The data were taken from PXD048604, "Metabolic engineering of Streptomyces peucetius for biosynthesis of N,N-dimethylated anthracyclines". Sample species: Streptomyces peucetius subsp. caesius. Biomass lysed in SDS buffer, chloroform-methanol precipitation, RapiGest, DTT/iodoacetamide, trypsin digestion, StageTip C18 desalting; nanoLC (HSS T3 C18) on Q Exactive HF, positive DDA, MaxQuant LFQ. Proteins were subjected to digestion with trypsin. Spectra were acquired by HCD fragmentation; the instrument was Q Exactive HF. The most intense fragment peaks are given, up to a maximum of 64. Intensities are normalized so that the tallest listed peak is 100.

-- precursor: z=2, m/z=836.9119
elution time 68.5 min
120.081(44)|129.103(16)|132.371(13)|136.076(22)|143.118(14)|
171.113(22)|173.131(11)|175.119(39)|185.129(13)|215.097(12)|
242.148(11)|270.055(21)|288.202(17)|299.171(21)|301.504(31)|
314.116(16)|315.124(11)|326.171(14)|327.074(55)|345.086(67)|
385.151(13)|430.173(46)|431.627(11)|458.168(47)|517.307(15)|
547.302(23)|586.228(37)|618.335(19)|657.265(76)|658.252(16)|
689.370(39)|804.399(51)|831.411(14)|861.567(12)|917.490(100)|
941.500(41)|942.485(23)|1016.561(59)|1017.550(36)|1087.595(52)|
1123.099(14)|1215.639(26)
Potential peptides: {"C(+39.99)GSGLQAVLDAAMQIR": 0.70}
Observed mass: 1671.809 Da
Ions assigned:
* 143.118 = GL-CO internal
* 171.113 = GL internal
* 175.119 = y1
* 242.148 = LQ internal
* 270.055 = b3-H2O
* 288.202 = y2
* 299.171 = GLQ internal
* 327.074 = b4-H2O
* 345.086 = b4
* 430.173 = a5
* 458.168 = b5
* 547.302 = y4
* 586.228 = b6
* 618.335 = y5
* 657.265 = b7
* 689.370 = y6
* 804.399 = y7
* 917.490 = y8
* 1016.561 = y9
* 1087.595 = y10
* 1215.639 = y11